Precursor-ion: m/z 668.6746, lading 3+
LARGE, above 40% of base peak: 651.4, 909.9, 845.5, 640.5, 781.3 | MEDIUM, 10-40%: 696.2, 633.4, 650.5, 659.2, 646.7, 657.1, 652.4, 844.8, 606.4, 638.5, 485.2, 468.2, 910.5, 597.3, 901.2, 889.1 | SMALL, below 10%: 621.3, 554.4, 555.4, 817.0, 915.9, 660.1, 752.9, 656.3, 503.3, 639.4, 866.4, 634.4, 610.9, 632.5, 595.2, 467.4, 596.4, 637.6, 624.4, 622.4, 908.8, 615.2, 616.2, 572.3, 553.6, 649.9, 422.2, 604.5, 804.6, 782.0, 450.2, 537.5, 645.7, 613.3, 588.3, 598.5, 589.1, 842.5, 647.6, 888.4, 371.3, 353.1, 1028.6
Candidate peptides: {"GQEGAGIVVSDQNELK[+8.0142]GER[+10.0083]": "near certain"}
Elemental formula: C69[13C]12H136N20[15N]6O32 | Precursor mass error: -0.9 ppm | Cleavages seen: 9 of 18 | From protein: Amidophosphoribosyltransferase (purF, P65831) | Taxon: Staphylococcus aureus | Observed mass: 2003.002 Da | Order taken from the database: G1-Q2, S10-K16, G17-R19
Explained peaks: 353.1 -> y3-H2O, 371.3 -> y3, 597.3 -> y10++, 613.3 -> b7, 646.7 -> y11++, 696.2 -> y12++, 752.9 -> y13++, 781.3 -> y14++, 817.0 -> y15++, 845.5 -> y16++, 909.9 -> y17++

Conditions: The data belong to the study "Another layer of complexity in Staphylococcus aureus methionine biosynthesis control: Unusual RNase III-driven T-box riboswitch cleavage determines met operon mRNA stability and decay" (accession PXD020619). Organism: Staphylococcus aureus subsp. aureus str. Newman. Digestion was done with trypsin. Fragmentation by CID. Low-resolution MS/MS; allow 0.5 m/z on fragment masses.